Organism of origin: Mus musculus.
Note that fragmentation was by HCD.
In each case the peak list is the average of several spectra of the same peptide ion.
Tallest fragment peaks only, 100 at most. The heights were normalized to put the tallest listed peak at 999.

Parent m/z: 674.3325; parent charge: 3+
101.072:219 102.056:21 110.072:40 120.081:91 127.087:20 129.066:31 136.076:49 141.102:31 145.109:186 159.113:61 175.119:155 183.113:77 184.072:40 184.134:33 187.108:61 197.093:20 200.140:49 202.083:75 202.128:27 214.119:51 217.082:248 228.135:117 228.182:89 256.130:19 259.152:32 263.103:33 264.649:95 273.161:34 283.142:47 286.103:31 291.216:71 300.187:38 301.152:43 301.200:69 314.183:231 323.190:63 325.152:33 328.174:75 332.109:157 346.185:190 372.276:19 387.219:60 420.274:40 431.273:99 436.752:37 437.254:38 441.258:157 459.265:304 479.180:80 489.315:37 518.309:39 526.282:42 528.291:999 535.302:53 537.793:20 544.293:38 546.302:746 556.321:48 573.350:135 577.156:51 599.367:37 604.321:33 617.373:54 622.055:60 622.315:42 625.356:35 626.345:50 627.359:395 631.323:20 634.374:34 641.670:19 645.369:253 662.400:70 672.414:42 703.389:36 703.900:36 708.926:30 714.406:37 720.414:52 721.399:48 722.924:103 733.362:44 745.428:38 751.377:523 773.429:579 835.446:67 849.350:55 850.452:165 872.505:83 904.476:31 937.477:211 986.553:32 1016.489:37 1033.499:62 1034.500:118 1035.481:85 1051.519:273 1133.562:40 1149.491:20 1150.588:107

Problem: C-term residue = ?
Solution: E, that is, glutamate.

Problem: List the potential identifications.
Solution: (itraq4)-GGSISVQVNSVK(itraq4)FDS(ph)E (secure)

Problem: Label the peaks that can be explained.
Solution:
* 528.29 = b(5)-H2O
* 546.30 = b(5)
* 773.43 = b(7)
* 751.38 = y(5)-H3PO4
* 627.36 = b(6)-H2O
* 459.27 = b(4)
* 1051.52 = y(8)-H3PO4
* 645.37 = b(6)
* 217.08 = y(2)-H3PO4
* 101.07 = imm(Q)
* 937.48 = b(15)++
* 346.19 = b(3)
* 145.11 = whole tag
* 850.45 = y(6)-H3PO4
* 332.11 = y(3)-H3PO4
* 441.26 = b(4)-H2O
* 573.35 = NSVK(itraq4) internal
* 228.14 = VQ internal
* 1150.59 = y(9)-H3PO4
* 722.92 = b(12)++
* 431.27 = a(4)
* 120.08 = imm(F)
* 872.51 = b(8)
* 479.18 = y(4)-H3PO4
* 328.17 = b(3)-H2O
* 202.08 = NS internal
* 159.11 = SV-CO internal
* 187.11 = SV internal
* 387.22 = SISV internal
* 849.35 = y(5)
* 617.37 = a(6)
* 535.30 = K(itraq4)FD internal
* 577.16 = y(4)
* 214.12 = VN internal
* 200.14 = VQ-CO internal
* 283.14 = VNS-H2O internal
* 301.15 = VNS internal
* 184.07 = NS-H2O internal
* 420.27 = K(itraq4)F internal
* 518.31 = a(5)
* 745.43 = a(7)
* 714.41 = b(12)-NH3++
* 634.37 = VK(itraq4)FD internal
* 263.10 = FD internal
* 259.15 = b(2)
* 986.55 = b(9)
* 202.13 = b(1)
* 102.06 = imm(E)
* 1149.49 = y(8)
* 641.67 = precursor-H3PO4+++
* 372.28 = VK(itraq4) internal

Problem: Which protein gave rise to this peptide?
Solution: Nucleolar and coiled-body phosphoprotein 1 (Nolc1, E9Q5C9), residues 687 to 702.

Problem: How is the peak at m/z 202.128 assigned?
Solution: The m/z 202.128 peak is b(1), meaning the first residue (G), charge 1+.